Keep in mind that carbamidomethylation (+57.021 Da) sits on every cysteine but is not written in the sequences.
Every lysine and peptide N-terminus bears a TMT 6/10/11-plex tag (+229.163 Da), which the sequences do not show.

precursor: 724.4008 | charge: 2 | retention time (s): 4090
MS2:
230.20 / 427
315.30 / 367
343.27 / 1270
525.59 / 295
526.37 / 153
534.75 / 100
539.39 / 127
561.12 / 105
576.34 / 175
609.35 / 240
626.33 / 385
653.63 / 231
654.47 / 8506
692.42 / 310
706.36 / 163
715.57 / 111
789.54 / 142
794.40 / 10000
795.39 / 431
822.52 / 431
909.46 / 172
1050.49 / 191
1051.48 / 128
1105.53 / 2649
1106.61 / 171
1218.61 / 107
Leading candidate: LPVDPAPPCPR
P(correct): 90%
Competing matches: nothing close
Modifications: only the fixed ones
Chemical formula: C62[13C]4H107N16[15N]O17S
Calculated monoisotopic mass: 1446.7856 Da
Explained intensity: 88%
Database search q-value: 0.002
Neutral mass: 1446.787 Da
Residues the ladder does not order: P2-V3, P5-A6, P7-R11
Interpreted peaks: y7 (794.40), b4 (654.47), y10 (1105.53), b1 (343.27), y7 M+1 (795.39), b6 (822.52), a1 (315.30), y5-NH3 (609.35), y10 M+1 (1106.61), b3 (539.39)

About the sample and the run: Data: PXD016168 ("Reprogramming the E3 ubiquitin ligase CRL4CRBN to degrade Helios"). The sample was taken from Homo sapiens. Sample details: run type: fraction series; strain: Jurkat; material: cells; health: T-cell acute lymphoblastic leukemia cell line; time: 4 hours; tmt channels: vehicle (DMSO) x3, ALV1 1 µM, ALV2 1 µM; fraction: 3. Protein cleavage by trypsin. Acquisition: CID on Orbitrap Fusion Lumos. MS2 resolution: low (0.5 m/z tolerance).